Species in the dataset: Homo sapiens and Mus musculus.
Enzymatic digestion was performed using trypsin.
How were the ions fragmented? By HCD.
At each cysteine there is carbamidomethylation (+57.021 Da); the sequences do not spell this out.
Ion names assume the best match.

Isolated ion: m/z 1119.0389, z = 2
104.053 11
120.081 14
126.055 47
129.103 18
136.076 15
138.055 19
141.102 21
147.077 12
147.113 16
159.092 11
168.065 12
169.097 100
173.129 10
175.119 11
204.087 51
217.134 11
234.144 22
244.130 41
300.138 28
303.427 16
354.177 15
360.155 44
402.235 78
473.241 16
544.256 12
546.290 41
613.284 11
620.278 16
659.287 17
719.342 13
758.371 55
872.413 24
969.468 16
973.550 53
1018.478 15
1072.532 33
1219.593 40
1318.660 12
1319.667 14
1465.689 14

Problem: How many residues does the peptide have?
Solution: The peptide is 21 residues long.

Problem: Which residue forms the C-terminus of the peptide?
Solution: Lysine, K.

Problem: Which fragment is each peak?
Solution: y1 +K (147.11), y2 +S (234.14), y4 +PA (402.24), y6 +GS (546.29), y8 +PD (758.37), y9 +N (872.41), y11 +VT (1072.53), y12 +F (1219.59), y13 +V (1318.66), y14 +M(+15.99) (1465.69), y18^2+ (969.47), b2 +PA (169.10), b3 +M (300.14), b5 +PF (544.26), b6 +D (659.29), b9 +LM(+15.99)V (1018.48), y1-18 (129.10), a2 (141.10), int(PFD) (360.16), int(PFDL) (473.24), int(PFDLM(+15.99)) (620.28), int(PFDLM(+15.99)V) (719.34), imm. M (104.05), imm. F (120.08), y13 M+1 (1319.67)

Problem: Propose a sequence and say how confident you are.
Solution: PAMPFDLM(+15.99)VFVTNPDGSPASK
Estimated probability: 99%
Other possibilities: nothing close

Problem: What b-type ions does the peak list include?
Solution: b2, b3, b5, b6 and b9.

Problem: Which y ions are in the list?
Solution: y1, y2, y4, y6, y8, y9, y11, y12, y13, y14 and y18.